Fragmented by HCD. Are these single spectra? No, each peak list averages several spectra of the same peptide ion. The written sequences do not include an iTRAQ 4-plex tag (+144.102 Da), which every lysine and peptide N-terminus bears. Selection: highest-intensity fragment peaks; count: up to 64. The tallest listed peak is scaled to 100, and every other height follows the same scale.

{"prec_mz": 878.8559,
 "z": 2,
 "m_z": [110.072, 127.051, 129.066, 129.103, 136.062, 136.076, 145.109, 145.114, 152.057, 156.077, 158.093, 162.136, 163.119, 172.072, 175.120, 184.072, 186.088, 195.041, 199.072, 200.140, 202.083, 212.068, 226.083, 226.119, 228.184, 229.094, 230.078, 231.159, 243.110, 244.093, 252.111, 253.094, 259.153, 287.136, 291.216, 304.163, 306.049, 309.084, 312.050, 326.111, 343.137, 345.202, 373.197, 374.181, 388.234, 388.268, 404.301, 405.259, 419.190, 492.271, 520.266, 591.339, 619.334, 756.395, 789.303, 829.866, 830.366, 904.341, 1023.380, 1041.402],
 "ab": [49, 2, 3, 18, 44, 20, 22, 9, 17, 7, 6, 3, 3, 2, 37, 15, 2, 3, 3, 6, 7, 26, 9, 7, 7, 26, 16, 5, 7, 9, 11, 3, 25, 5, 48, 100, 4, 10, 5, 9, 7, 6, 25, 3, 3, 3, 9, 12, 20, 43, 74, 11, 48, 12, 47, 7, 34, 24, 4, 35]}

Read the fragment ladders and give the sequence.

The precursor at m/z 878.8559, charge 2+, has a neutral mass of 1755.697 Da.

In the y series, reading runs from the C-terminus and begins at water plus a proton (19.018):
y1 175.120: +156.102 = R
y2 304.163: +129.043 = E
y3 419.190: +115.027 = D
The last y ion falls 1337.51 short of MH+, which corresponds to a gap of unknown composition

The b series goes from the N-terminus, and its starting value is a proton (1.007):
b1 259.153: +258.146 = N with the terminal +144.10
b2 373.197: +114.044 = N
b3 520.266: +147.069 = F
b4 619.334: +99.068 = V
b5 756.395: +137.061 = H

Between the cleavages of b 756.395 and y 419.190, by the precursor mass: 582.13 = a gap of unknown composition

Together the steps give NNFVH(582.13 Da)DER, with each open stretch written as its mass.

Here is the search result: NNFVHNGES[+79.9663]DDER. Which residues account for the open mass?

Gap 582.13 -> NGES[+79.9663]D (582.132)
The peptide's calculated mass is 1755.697 Da.

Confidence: confident
Marked peaks: y(1) = 175.12 | y(2) = 304.16 | y(3) = 419.19 | b(1) = 259.15 | b(2) = 373.20 | b(3) = 520.27 | b(4) = 619.33 | b(5) = 756.40 | y(1)-NH3 = 158.09 | y(2)-NH3 = 287.14 | y(7)-H3PO4 = 789.30 | a(1) = 231.16 | a(2) = 345.20 | a(3) = 492.27 | a(4) = 591.34 | precursor-H3PO4++ = 829.87 | int. NG = 172.07 | int. HN = 252.11 | imm(H) = 110.07 | tag ion = 145.11